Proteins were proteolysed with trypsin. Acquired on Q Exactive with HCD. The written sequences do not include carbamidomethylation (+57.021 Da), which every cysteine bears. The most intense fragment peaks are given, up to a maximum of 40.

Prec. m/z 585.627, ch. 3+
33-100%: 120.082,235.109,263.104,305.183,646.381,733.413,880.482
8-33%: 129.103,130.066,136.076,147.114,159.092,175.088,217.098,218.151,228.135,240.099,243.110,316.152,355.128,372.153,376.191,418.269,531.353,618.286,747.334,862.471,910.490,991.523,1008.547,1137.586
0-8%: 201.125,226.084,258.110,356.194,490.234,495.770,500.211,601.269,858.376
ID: DFLNQEQFSDLLSAK, probability 99%
Calculated mass: 1753.8523 Da
Share of listed intensity explained: 91%
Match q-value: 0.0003
Neutral mass: 1753.859 Da
Peak identities: 120.082 imm(F); 129.103 y1-H2O; 147.114 y1; 201.125 y2-NH3; 218.151 y2; 228.135 int(LN); 235.109 a2; 240.099 int(QE-H2O); 243.110 int(NQ); 258.110 int(QE); 263.104 b2; 305.183 y3; 316.152 int(SDL); 356.194 int(LNQ); 372.153 int(NQE); 376.191 b3; 418.269 y4; 490.234 b4; 495.770 y9-H2O²⁺; 500.211 int(NQEQ); 531.353 y5; 601.269 b5-NH3; 618.286 b5; 646.381 y6; 733.413 y7; 747.334 b6; 858.376 b7-NH3; 862.471 y8-H2O; 880.482 y8; 991.523 y9-NH3; 1008.547 y9; 1137.586 y10